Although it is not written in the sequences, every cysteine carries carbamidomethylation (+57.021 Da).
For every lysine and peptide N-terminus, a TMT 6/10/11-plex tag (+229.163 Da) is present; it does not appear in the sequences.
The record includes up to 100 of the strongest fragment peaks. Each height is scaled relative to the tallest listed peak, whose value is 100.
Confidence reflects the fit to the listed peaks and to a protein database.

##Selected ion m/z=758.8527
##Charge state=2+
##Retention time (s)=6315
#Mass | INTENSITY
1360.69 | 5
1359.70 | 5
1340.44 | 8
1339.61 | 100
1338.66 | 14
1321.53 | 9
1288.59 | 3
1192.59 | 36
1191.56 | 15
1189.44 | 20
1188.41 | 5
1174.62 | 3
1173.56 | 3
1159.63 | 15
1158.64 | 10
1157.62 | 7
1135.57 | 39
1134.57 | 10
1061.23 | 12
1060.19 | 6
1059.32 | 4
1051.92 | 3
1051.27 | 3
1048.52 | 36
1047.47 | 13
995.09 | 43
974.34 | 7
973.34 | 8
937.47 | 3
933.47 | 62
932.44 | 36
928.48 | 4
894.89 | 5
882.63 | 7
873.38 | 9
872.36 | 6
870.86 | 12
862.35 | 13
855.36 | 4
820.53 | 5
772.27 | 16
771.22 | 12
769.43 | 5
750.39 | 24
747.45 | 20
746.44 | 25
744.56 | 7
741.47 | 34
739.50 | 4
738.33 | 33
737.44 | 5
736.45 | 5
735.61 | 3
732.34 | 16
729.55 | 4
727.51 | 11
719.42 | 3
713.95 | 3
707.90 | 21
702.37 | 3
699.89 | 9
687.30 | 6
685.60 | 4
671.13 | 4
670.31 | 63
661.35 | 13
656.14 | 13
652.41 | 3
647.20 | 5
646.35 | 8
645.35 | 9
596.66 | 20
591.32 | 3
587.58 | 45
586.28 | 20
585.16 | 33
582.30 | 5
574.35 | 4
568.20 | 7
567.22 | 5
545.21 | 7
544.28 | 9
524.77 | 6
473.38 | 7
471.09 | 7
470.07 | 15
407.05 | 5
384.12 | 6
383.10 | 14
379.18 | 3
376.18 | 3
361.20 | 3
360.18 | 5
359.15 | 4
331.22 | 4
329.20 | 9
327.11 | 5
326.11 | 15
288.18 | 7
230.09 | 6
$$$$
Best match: VSQTTWDSGFC
Match confidence: confident
Monoisotopic mass: 1515.6867 Da
Bond coverage: 9 of 10
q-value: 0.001
Order not fixed by the main ion series: S2-Q3
Labelled peaks:
y(2): 326.11
y(3): 383.10
y(4): 470.07
y(5): 585.16
y(6): 771.22
y(7): 872.36
y(8): 973.34
y(10): 1188.41
b(1): 329.20
b(3): 544.28
b(4): 645.35
b(5): 746.44
b(6): 932.44
b(7): 1047.47
b(8): 1134.57
b(9): 1191.56
b(10): 1338.66
y(5)-H2O: 567.22
b(9)-H2O: 1173.56
b(10)-NH3: 1321.53

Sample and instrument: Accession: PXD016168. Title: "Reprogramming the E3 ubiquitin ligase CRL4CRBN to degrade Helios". Material from Homo sapiens was analysed. Conditions of this sample: run type: fraction series; strain: Jurkat; material: cells; health: T-cell acute lymphoblastic leukemia cell line; time: 4 hours; tmt channels: vehicle (DMSO) x3, ALV1 1 µM, ALV2 1 µM; fraction: 4. Digestion: trypsin. Instrument: Orbitrap Fusion Lumos, CID. Fragment tolerance: 0.5 m/z.